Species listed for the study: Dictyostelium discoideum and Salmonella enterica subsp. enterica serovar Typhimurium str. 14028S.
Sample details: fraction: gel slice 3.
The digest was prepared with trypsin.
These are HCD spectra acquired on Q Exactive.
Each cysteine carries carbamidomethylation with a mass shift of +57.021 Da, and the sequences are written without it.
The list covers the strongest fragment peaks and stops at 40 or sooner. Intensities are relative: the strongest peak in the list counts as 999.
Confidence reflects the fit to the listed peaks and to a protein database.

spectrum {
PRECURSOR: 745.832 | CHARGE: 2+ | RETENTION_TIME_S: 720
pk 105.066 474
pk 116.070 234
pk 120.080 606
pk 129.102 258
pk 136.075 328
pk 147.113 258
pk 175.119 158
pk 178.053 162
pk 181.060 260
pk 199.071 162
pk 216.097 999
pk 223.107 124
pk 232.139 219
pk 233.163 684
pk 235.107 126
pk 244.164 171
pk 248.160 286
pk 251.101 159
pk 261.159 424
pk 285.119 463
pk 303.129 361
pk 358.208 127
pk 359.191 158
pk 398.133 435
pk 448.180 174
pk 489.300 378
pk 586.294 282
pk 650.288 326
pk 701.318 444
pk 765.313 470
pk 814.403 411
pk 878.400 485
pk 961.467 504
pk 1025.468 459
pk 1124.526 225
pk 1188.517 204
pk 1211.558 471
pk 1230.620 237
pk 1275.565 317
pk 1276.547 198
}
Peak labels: y1 (175.119); y2 (232.139); y6 (650.288); y7 (765.313); y8 (878.400); y9 (1025.468); y11 (1275.565); b2 (216.097); b3 (303.129); y6-CH4SO (586.294); y7-CH4SO (701.318); y8-CH4SO (814.403); y9-CH4SO (961.467); y10-CH4SO (1124.526); y11-CH4SO (1211.558); b2-NH3 (199.071); b3-H2O (285.119); b4-H2O (448.180); internal SY-CO (223.107); internal FL-CO (233.163); internal SY (251.101); internal FL (261.159); Imm-F (120.080); Imm-Y (136.075)
Top candidate: SQSYFLDAM(ox)AEGR (0.99)
Calculated monoisotopic mass: 1489.6507 Da
Share of listed intensity explained: 70%
Cleavages seen: 8 of 12
Organism: Dictyostelium discoideum
Measured neutral mass: 1489.649 Da
Order not fixed by the main ion series: S1-Q2, A8-E11